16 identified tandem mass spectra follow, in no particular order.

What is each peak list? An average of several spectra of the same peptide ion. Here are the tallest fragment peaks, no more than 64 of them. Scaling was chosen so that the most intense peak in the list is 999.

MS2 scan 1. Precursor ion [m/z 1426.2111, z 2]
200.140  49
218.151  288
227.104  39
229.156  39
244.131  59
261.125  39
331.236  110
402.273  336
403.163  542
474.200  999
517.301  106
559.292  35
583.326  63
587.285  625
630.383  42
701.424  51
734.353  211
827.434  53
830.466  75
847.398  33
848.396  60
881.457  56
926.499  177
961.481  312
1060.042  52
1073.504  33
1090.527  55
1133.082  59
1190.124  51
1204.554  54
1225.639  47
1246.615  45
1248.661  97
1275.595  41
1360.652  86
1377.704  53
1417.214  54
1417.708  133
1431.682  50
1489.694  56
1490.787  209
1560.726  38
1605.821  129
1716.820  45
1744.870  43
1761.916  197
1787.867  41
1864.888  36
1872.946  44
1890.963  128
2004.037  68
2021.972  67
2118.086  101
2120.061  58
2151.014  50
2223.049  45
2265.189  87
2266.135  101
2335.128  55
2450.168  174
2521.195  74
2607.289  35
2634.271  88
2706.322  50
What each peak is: y2 218.151, y3 331.236, y4 402.273, y5 517.301, y6 630.383, y7 701.424, y8 830.466, y11 1248.661, y12 1377.704, y13 1490.787, y14 1605.821, y16 1761.916, y16++ 881.457, y17 1890.963, y18 2004.037, y19 2118.086, y20++ 1133.082, b3 403.163, b4 474.200, b5 587.285, b6 734.353, b7 848.396, b8 961.481, b9 1090.527, b11 1246.615, b17 2021.972, b18 2151.014, b20 2335.128, b21 2450.168, b22 2521.195, b23 2634.271, y2-H2O 200.140, y16-NH3 1744.870, y17-H2O 1872.946, b9-NH3 1073.504, a5 559.292, prec-H2O++ 1417.214, prec-NH3++ 1417.708
Assignment: Q[Gln->pyro-Glu]YQALFNLEGVDLEFRDEALDAIAK
Match confidence: 99%
Alternative assignments: n/a

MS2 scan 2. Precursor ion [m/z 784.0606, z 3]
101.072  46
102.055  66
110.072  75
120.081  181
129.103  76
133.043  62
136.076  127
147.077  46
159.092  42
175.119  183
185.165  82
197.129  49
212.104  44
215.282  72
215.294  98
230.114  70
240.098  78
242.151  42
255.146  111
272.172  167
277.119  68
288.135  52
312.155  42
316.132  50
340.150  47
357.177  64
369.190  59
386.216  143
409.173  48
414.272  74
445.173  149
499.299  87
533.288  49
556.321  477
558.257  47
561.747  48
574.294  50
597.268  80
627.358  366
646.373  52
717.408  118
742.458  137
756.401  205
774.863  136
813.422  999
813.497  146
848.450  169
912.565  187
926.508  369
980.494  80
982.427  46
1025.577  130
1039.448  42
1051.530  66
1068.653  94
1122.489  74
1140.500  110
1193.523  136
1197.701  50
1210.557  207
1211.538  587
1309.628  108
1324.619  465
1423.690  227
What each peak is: y1 175.119, y2 272.172, b3 316.132, b4 445.173, b5 558.257, b9 982.427, b10 1039.448, b11 1140.500, b12 1211.538, b13 1324.619, b14 1423.690, y2-NH3 255.146, y3-H2O 369.190, b11-H2O 1122.489, b11-H2O++ 561.747, b12-H2O 1193.523, b12-H2O++ 597.268, a3 288.135, internal GTA-H2O 212.104, internal GTA 230.114, internal AGI 242.151, internal AGIN[Deamidated] 357.177, Imm-E 102.055, Imm-H 110.072, Imm-F 120.081
Assignment: Q[Gln->pyro-Glu]GFELDATHGTAIVLGEAGIN[Deamidated]PR
Match confidence: 98%
Alternative assignments: n/a

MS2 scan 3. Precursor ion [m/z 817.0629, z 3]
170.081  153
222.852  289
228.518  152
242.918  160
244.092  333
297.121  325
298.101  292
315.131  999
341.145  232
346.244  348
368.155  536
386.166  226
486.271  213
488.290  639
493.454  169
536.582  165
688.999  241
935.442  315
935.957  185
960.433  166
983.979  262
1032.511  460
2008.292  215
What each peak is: y3 346.244, y17++ 935.442, y18++ 983.979, y19++ 1032.511, b2 244.092, b3 315.131, b4 386.166, b3-H2O 297.121, b3-NH3 298.101, b4-H2O 368.155, y17++ iso1 935.957
Assignment: QDAAPPPPHAIEDGYRGTDDAKK
Match confidence: 90%
Alternative assignments: n/a

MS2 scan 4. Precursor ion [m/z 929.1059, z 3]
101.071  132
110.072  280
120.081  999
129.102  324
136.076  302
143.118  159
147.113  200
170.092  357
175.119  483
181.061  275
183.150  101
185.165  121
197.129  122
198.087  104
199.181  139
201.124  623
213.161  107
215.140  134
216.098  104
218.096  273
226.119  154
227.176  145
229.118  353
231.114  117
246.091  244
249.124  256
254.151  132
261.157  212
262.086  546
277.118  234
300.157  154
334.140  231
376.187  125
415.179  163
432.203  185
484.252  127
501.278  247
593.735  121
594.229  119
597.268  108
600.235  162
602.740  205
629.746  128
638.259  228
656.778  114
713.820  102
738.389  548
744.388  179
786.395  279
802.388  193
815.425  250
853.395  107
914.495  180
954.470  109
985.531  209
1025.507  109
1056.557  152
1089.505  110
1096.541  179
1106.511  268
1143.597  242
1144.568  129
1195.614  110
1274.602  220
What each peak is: y1 175.119, y3 432.203, y6 744.388, y7 815.425, y8 914.495, y9 985.531, y10 1056.557, y11 1143.597, y3-NH3 415.179, b5-H2O 594.229, Imm-Q 101.071, Imm-H 110.072, Imm-Y 136.076
Assignment: Q[Gln->pyro-Glu]YHEANNM[Oxidation]TDALAALSAAVAAQLPC[Carbamidomethyl]R
Match confidence: 90%
Alternative assignments: n/a

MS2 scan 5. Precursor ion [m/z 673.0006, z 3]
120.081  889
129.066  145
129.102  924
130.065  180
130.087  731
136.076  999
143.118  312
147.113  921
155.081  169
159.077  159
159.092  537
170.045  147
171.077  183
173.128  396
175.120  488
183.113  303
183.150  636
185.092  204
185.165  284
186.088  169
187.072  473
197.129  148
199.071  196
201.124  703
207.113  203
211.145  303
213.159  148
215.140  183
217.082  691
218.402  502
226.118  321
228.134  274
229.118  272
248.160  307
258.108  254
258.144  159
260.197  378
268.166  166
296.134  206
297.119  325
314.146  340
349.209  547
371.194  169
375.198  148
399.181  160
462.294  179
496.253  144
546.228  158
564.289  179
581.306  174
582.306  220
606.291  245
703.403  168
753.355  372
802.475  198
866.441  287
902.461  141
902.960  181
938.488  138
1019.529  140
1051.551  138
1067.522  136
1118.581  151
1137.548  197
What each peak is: y1 147.113, y2 248.160, y3 349.209, y4 462.294, y10 1137.548, b2 186.088, b3 314.146, b6 581.306, y1-H2O 129.102, y1-NH3 130.087, b3-H2O 296.134, b3-NH3 297.119, internal GLG 228.134, internal GEA 258.108, internal PIG 268.166, internal LGEA 371.194, Imm-W 159.092
Assignment: QGQPIGLGEASN[Deamidated]DTWITTK
Match confidence: 90%
Alternative assignments: n/a

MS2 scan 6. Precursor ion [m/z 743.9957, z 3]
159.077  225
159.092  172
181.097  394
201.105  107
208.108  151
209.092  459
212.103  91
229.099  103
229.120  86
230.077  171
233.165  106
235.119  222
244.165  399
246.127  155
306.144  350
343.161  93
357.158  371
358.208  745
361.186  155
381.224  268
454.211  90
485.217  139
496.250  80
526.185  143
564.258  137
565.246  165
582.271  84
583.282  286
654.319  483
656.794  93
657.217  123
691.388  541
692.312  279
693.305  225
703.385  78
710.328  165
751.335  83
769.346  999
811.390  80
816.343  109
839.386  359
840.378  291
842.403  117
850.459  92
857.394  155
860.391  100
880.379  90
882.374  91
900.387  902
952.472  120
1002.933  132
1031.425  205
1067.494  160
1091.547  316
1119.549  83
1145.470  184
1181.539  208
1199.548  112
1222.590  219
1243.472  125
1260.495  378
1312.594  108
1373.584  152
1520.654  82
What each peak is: y2 244.165, y3 381.224, y4 496.250, y5 583.282, y6 654.319, y7 769.346, y8 900.387, y9 1031.425, y10 1145.470, y11 1260.495, y12 1373.584, y13 1520.654, y17++ 1002.933, b4 454.211, b5 582.271, b6 710.328, b7 857.394, b10 1199.548, y7-H2O 751.335, y8-H2O 882.374, y11-NH3 1243.472, y14-NH3++ 816.343, y15-NH3++ 880.379, b2-H2O 208.108, b2-NH3 209.092, b3-NH3 306.144, b5-H2O 564.258, b5-NH3 565.246, b6-H2O 692.312, b6-NH3 693.305, b7-H2O 839.386, b8-H2O 952.472, b9-H2O 1067.494, b10-H2O 1181.539, internal AS 159.077, internal PM-CO 201.105, internal PM 229.099, internal ID 229.120, internal DN 230.077, internal HP 235.119, internal IDN 343.161, internal PMQ 357.158, internal PMQQ 485.217, b7-H2O iso1 840.378
Assignment: QPPMQQFIDNMMDASDHPK
Match confidence: 99%
Alternative assignments: n/a

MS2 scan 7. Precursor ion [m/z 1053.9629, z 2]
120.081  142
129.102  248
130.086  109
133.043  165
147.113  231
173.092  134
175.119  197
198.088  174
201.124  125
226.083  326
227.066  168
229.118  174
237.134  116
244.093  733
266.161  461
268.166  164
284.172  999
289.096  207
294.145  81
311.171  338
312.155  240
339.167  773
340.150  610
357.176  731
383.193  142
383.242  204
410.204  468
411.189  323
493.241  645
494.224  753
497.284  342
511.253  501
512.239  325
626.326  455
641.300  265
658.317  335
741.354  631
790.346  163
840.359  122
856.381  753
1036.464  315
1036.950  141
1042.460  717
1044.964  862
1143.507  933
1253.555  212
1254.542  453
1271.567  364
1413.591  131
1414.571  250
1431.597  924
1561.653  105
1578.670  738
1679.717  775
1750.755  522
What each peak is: y1 147.113, y2 284.172, y3 383.242, y4 497.284, y5 626.326, y6 741.354, y7 856.381, y8 1042.460, y9 1143.507, y10 1271.567, y11 1431.597, y12 1578.670, y13 1679.717, y13++ 840.359, y14 1750.755, b2 244.093, b3 357.176, y1-H2O 129.102, y1-NH3 130.086, y2-H2O 266.161, y10-H2O 1253.555, y10-NH3 1254.542, y11-H2O 1413.591, y11-NH3 1414.571, y12-NH3 1561.653, b2-H2O 226.083, b2-NH3 227.066, b3-H2O 339.167, b3-NH3 340.150, b4-H2O 410.204, b4-NH3 411.189, b5-H2O 511.253, b5-NH3 512.239, b6-H2O 658.317, prec-H2O++ 1044.964, internal AT 173.092, internal N[Deamidated]L-CO 201.124, internal N[Deamidated]L 229.118, internal VH 237.134, internal C[Carbamidomethyl]Q 289.096, Imm-F 120.081, Imm-C(cam) 133.043
Assignment: QN[Deamidated]LATFC[Carbamidomethyl]QTWDDENVHK
Match confidence: 99%
Alternative assignments: n/a

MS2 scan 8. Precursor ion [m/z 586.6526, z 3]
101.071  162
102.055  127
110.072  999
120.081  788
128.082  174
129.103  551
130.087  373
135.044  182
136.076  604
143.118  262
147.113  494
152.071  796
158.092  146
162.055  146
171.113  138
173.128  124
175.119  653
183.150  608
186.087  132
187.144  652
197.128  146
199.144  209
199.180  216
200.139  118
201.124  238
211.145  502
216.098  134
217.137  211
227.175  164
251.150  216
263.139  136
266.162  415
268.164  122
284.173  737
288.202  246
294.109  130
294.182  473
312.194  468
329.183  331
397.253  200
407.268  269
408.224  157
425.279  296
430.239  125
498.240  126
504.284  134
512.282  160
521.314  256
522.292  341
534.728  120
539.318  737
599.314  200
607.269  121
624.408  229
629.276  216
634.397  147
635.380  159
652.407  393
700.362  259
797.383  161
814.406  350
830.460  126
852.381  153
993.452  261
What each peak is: y1 147.113, y2 284.173, y3 397.253, y4 512.282, y5 599.314, y6 700.362, y7 814.406, y8 993.452, b2 211.145, b3 312.194, b4 425.279, b5 539.318, b6 652.407, y1-H2O 129.103, y1-NH3 130.087, y2-H2O 266.162, y7-NH3 797.383, b3-H2O 294.182, b4-H2O 407.268, b5-H2O 521.314, b5-NH3 522.292, b6-H2O 634.397, b6-NH3 635.380, a2 183.150, a6 624.408, internal LL-CO 199.180, internal NT 216.098, internal LL 227.175, internal LH 251.150, internal Y[Oxidation]N 294.109, internal TIN 329.183, Imm-H 110.072, Imm-Y 136.076
Assignment: PLTINLLY[Oxidation]NTSDLHK
Match confidence: 99%
Alternative assignments: n/a

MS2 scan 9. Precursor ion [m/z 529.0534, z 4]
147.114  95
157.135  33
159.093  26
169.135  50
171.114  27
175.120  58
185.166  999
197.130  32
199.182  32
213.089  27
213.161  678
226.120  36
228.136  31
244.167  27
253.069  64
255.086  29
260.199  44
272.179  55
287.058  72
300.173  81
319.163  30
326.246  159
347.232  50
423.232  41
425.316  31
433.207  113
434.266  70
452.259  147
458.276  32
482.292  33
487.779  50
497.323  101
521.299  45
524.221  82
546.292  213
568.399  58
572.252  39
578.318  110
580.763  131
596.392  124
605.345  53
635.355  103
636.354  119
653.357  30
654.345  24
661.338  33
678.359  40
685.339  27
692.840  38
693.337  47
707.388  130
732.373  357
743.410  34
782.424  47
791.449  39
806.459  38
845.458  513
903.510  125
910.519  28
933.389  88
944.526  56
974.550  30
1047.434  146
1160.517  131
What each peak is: y1 175.120, y5 636.354, y6 707.388, y7 806.459, y8 903.510, y8++ 452.259, y9 974.550, y9++ 487.779, b6-NH3 678.359, b7-NH3 791.449
Assignment: QNVKPQLFALAPVAGFKER
Match confidence: 90%
Alternative assignments: n/a

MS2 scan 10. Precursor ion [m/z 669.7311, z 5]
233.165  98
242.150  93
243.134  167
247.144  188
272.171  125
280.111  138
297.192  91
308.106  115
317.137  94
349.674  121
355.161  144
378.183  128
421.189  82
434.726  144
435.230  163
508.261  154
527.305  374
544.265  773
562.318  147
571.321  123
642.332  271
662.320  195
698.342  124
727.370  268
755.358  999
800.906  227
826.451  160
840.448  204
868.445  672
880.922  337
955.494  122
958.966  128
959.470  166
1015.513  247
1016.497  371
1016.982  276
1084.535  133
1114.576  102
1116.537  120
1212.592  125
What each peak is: y4 527.305, y5 642.332, y7 826.451, y8 955.494, y9 1084.535, y10 1212.592, y12++ 727.370, y13++ 800.906, y14++ 880.922, y16++ 958.966, b2 317.137, b4 544.265, b6 698.342, b6++ 349.674, b7 755.358, b7++ 378.183, b8 868.445, b8++ 434.726, b9 1015.513, b9++ 508.261, b10 1114.576, y11-NH3++ 662.320, a8 840.448, internal LQ 242.150, internal FV 247.144, internal C[Carbamidomethyl]F-CO 280.111, internal C[Carbamidomethyl]F 308.106, internal C[Carbamidomethyl]FL 421.189, internal PGGIFV 571.321, y16++ iso1 959.470
Assignment: RC[Carbamidomethyl]LNPGGIFVAQN[Deamidated]GVC[Carbamidomethyl]FLQQEEAIDSHRK
Match confidence: 99%
Alternative assignments: n/a

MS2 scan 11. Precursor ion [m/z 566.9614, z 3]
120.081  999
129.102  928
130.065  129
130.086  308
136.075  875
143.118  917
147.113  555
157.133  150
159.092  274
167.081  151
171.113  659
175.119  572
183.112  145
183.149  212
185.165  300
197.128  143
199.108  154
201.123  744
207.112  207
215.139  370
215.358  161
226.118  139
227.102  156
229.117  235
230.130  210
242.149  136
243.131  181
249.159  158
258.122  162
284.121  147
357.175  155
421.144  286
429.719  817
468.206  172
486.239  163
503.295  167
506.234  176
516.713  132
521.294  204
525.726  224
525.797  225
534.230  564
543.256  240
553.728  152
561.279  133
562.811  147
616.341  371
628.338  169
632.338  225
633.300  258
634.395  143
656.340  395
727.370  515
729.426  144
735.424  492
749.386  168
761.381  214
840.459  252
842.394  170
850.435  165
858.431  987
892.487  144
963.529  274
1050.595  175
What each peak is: y1 175.119, y4 503.295, y5 632.338, y6 761.381, y7 858.431, y7++ 429.719, b13++ 727.370, prec-NH3+++ 561.279, internal GLA 242.149, internal DGLA 357.175, Imm-F 120.081
Assignment: Q[Gln->pyro-Glu]FIDGLALPEEEKAR
Match confidence: 90%
Alternative assignments: n/a

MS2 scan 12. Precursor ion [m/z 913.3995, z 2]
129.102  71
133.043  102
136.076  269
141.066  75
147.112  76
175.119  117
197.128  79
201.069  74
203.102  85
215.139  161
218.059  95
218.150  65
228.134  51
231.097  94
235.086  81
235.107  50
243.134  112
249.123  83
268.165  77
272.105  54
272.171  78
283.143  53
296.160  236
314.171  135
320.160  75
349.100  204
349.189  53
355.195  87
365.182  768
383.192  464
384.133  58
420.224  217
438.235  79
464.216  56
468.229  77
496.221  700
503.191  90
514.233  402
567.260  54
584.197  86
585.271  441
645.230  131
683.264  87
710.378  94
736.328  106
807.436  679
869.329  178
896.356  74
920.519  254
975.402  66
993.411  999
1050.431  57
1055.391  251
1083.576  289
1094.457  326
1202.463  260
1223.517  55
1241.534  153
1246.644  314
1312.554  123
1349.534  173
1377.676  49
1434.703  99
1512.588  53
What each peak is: y1 147.112, y2 218.150, y3 349.189, y4 464.216, y7 736.328, y8 896.356, y9 993.411, y10 1094.457, y11 1241.534, y12 1312.554, b3 296.160, b4 383.192, b5 514.233, b6 585.271, y1-H2O 129.102, y9-H2O 975.402, y11-H2O 1223.517, b4-H2O 365.182, b5-H2O 496.221, b6-H2O 567.260, a2 197.128, a3 268.165, a4 355.195, internal C[Carbamidomethyl]G 218.059, internal FT 249.123, internal AFT 320.160, internal PC[Carbamidomethyl]GSQD 645.230, Imm-C(cam) 133.043
Assignment: Q[Gln->pyro-Glu]LASMAFTPC[Carbamidomethyl]GSQDMAK
Match confidence: 99%
Alternative assignments: n/a

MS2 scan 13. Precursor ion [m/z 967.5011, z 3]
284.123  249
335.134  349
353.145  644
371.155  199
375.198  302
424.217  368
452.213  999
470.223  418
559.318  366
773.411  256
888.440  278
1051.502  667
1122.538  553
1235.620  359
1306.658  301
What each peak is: y3 375.198, y5 559.318, y7 773.411, y8 888.440, y9 1051.502, y10 1122.538, y11 1235.620, y12 1306.658, b3 284.123, b4 371.155, b5 470.223, b4-H2O 353.145, b5-H2O 452.213
Assignment: Q[Gln->pyro-Glu]ATSVINGIEADVVTLALAYDVDAIAER
Match confidence: 90%
Alternative assignments: n/a

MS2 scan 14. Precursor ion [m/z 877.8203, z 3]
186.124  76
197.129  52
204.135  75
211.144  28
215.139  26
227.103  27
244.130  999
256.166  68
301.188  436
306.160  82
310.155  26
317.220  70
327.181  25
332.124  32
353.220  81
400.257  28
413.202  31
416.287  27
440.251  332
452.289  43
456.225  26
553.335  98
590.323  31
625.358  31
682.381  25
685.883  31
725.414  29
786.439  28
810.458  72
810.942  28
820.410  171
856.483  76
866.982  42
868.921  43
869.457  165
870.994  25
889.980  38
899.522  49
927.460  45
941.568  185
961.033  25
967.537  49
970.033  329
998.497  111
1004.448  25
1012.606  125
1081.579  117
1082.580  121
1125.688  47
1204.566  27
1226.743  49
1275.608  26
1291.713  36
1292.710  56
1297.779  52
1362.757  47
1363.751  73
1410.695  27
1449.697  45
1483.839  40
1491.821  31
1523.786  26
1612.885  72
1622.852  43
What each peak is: y2 204.135, y3 301.188, y4 400.257, y8 786.439, y9 899.522, y10 1012.606, b6 725.414, b8 967.537, b9 1082.580, b10++ 590.323, b11 1292.710, b12 1363.751, b12++ 682.381, b13 1491.821, b14++ 810.458, b15++ 866.982, y2-H2O 186.124, y6-NH3 625.358
Assignment: RAIQQQIEN[Deamidated]PLAQQILSGELVPGK
Match confidence: 99%
Alternative assignments: n/a

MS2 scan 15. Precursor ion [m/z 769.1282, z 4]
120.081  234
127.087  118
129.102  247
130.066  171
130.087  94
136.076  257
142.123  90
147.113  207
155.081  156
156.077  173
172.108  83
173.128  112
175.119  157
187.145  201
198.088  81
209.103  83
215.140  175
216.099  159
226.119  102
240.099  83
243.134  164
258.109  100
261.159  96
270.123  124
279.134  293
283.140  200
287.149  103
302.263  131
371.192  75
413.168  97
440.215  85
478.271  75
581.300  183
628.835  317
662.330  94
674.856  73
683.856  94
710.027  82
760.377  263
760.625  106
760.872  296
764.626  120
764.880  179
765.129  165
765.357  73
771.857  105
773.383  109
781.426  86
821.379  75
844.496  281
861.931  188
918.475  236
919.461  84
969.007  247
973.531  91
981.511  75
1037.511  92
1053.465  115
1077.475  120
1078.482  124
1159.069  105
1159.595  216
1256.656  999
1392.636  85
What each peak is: y1 175.119, y5 581.300, y7 781.426, y16++ 861.931, y17++ 918.475, y18++ 969.007, y19++ 1037.511, y22++ 1159.069, a2 287.149, prec-H2O++++ 764.626, prec-NH3++++ 764.880, Imm-Y 136.076, prec-NH3++++ iso1 765.129
Assignment: QWTNNIGDAHTIGTRPDNGMLSLGVSYR
Match confidence: 90%
Alternative assignments: n/a

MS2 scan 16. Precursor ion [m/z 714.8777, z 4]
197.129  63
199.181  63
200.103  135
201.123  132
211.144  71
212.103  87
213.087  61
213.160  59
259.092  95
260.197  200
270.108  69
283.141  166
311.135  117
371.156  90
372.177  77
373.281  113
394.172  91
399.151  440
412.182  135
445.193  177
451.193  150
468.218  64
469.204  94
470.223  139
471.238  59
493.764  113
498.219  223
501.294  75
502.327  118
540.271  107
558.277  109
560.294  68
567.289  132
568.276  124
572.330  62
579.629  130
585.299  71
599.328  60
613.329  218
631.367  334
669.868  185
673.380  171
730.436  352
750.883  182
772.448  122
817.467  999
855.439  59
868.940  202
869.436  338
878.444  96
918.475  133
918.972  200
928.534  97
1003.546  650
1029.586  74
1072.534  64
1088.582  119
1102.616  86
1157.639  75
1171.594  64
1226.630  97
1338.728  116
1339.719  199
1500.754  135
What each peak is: y2 260.197, y3 373.281, y4 502.327, y5 631.367, y6 730.436, y7 817.467, y8 1003.546, y9 1102.616, y13 1500.754, y13++ 750.883, b2 200.103, b7 585.299, y8-NH3++ 493.764, b4-NH3 311.135, b5-NH3 412.182, b6-H2O 468.218, b6-NH3 469.204, b7-H2O 567.289, b7-NH3 568.276, b12-H2O 1088.582, b13-NH3 1226.630, b13-H2O++ 613.329, b14-H2O 1338.728, b14-NH3 1339.719, b14-H2O++ 669.868, b18-H2O++ 868.940, b18-NH3++ 869.436, b19-H2O++ 918.475, b19-NH3++ 918.972, internal VT 201.123, internal IP 211.144, internal PN[Deamidated] 213.087, internal EE 259.092, internal PN[Deamidated]G 270.108, internal EEI 372.177, internal PN[Deamidated]GE 399.151, internal SVEE 445.193, internal VEEI 471.238, internal PN[Deamidated]GEV 498.219, internal LHHI 501.294
Assignment: QAGATGVVTALHHIPN[Deamidated]GEVWSVEEILK
Match confidence: 90%
Alternative assignments: n/a

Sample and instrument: Species of origin: Escherichia coli. Fragmented using HCD.